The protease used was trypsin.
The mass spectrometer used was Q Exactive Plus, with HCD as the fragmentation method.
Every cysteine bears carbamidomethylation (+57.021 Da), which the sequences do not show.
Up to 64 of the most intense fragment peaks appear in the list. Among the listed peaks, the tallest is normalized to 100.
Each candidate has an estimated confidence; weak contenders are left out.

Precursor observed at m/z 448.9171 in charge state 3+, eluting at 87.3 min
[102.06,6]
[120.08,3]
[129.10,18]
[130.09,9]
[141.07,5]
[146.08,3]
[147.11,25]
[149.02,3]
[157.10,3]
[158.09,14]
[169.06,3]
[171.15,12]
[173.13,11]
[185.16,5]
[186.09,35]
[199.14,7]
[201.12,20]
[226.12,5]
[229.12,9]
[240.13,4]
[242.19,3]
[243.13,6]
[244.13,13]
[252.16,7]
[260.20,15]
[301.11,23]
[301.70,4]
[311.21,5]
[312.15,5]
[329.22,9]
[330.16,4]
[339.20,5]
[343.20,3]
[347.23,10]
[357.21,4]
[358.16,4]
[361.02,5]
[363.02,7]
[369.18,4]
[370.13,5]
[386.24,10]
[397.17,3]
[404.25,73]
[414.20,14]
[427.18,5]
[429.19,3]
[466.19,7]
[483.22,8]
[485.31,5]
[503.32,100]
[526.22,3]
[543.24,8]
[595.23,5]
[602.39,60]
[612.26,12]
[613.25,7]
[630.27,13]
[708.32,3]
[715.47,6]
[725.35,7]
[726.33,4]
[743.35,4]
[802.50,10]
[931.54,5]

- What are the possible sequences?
  * NADLESLVVGSLK, 0.99

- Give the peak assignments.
  m/z 503.32: y5
m/z 404.25: y4
m/z 602.39: y6
m/z 186.09: b2
m/z 147.11: y1
m/z 301.11: b3
m/z 201.12: internal SL
m/z 129.10: y1-H2O
m/z 260.20: y2
m/z 414.20: b4
m/z 158.09: a2
m/z 630.27: b6
m/z 244.13: internal VGS
m/z 612.26: b6-H2O
m/z 171.15: internal VV-CO
m/z 173.13: internal SL-CO
m/z 386.24: y4-H2O
m/z 802.50: y8
m/z 347.23: y3
m/z 130.09: y1-NH3
m/z 229.12: internal DL
m/z 329.22: y3-H2O
m/z 543.24: b5
m/z 252.16: y5^2+
m/z 725.35: b7-H2O
m/z 199.14: internal VV
m/z 102.06: imm. E
m/z 715.47: y7
m/z 243.13: internal LE
m/z 312.15: internal LES-H2O
m/z 226.12: internal VGS-H2O
m/z 931.54: y9
m/z 743.35: b7
m/z 726.33: b7-NH3
m/z 357.21: internal VGSL
m/z 330.16: internal LES
m/z 301.70: y6^2+
m/z 358.16: internal DLE
m/z 242.19: y2-H2O
m/z 169.06: b2-NH3
m/z 526.22: b5-NH3
m/z 343.20: internal VVGS
m/z 157.10: internal VG
m/z 429.19: internal ADLE
m/z 397.17: b4-NH3

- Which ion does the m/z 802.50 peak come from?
  The ion observed at m/z 802.50 is y8. It represents the last 8 residues (SLVVGSLK), charge 1+.

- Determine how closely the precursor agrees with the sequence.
  Calculation gives m/z 448.9172, hence an error of -0.1 ppm.